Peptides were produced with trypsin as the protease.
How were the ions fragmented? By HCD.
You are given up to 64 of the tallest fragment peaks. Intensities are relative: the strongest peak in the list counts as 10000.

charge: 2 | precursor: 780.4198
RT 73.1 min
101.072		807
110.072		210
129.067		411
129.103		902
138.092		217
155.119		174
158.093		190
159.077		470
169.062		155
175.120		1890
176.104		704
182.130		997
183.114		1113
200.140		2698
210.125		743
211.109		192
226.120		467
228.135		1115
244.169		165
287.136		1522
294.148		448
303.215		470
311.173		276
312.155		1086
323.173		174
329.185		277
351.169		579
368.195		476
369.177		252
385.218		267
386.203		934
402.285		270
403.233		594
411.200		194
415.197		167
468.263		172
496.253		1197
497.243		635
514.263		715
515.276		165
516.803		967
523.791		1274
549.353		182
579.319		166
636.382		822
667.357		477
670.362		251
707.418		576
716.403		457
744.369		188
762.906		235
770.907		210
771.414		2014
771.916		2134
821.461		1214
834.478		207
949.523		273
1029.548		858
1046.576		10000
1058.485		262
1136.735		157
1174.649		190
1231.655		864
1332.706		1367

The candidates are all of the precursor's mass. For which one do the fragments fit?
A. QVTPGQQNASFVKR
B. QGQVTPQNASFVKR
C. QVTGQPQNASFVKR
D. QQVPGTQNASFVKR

Option C, QVTGQPQNASFVKR. Number of matched b and y ions: 12 for A, 11 for B, 17 for C and 8 for D.

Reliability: confident
Fragment annotation: a(1) 101.07; y(1)-NH3 158.09; internal-TG 159.08; y(1) 175.12; a(2) 200.14; b(2)-H2O 210.13; b(2)-NH3 211.11; internal-QP 226.12; b(2) 228.14; internal-TGQ 287.14; y(2) 303.22; b(3)-H2O 311.17; b(3)-NH3 312.16; b(3) 329.19; b(4)-H2O 368.20; b(4)-NH3 369.18; b(4) 386.20; y(3) 402.29; internal-GQPQ 411.20; b(5)-H2O 496.25; b(5)-NH3 497.24; b(5) 514.26; y(9)-NH3^2 515.28; y(9)^2 523.79; y(4) 549.35; y(5) 636.38; y(6) 707.42; prec-H2O^2 771.41; prec-NH3^2 771.92; y(7) 821.46; y(8) 949.52; y(9)-NH3 1029.55; y(9) 1046.58; y(10) 1174.65; y(11) 1231.66; y(12) 1332.71